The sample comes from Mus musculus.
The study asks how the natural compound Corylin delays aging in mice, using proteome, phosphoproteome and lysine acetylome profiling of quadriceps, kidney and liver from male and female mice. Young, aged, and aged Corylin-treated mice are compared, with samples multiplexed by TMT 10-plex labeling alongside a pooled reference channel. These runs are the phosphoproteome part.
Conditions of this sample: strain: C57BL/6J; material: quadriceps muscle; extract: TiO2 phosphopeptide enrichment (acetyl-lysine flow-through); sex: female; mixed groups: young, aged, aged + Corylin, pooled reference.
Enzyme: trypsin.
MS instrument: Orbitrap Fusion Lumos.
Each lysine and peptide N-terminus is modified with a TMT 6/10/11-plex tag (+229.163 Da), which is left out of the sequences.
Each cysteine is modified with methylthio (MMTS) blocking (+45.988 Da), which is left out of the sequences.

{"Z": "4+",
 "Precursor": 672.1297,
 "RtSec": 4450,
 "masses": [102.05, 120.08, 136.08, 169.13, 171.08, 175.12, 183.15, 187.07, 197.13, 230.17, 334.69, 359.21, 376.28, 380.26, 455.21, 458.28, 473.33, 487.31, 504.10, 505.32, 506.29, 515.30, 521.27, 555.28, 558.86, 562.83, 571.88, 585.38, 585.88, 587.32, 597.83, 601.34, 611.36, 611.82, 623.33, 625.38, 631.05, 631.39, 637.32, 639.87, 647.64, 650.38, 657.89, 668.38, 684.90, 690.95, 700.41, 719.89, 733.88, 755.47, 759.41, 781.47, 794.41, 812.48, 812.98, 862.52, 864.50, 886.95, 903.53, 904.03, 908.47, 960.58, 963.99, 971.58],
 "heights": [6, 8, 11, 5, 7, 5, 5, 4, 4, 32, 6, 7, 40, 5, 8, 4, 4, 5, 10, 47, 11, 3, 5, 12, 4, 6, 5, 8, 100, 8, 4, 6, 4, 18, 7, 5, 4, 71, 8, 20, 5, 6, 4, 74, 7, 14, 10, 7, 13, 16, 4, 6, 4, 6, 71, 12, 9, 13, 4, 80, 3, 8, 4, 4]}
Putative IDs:
- EVELLKPIEDVT(ph)IYEK | secure, 99%
Mods: phosphorylation on T12
Mass error: -0.0 ppm
Intensity explained: 63%
Bonds covered: 13 of 15
Protein: Titin (Ttn, A2ASS6)
Neutral mass: 2684.490 Da
Residues whose order the peaks leave open: L5-K6, P7-I8
Peak annotations:
102.05	immonium E
136.08	immonium Y
230.17	tag ion
334.69	y3^2
359.21	b1
376.28	y1
455.21	PIED internal
458.28	b2
487.31	y2-H2O
505.32	y2
585.88	b6^2
587.32	b3
647.64	precursor-H3PO4^4
668.38	y3
690.95	b8^2
700.41	b4
755.47	b9^2
781.47	y4
812.98	b10^2
862.52	b11^2
864.50	y5-H3PO4
904.03	b12-H3PO4^2
960.58	b13-H3PO4^2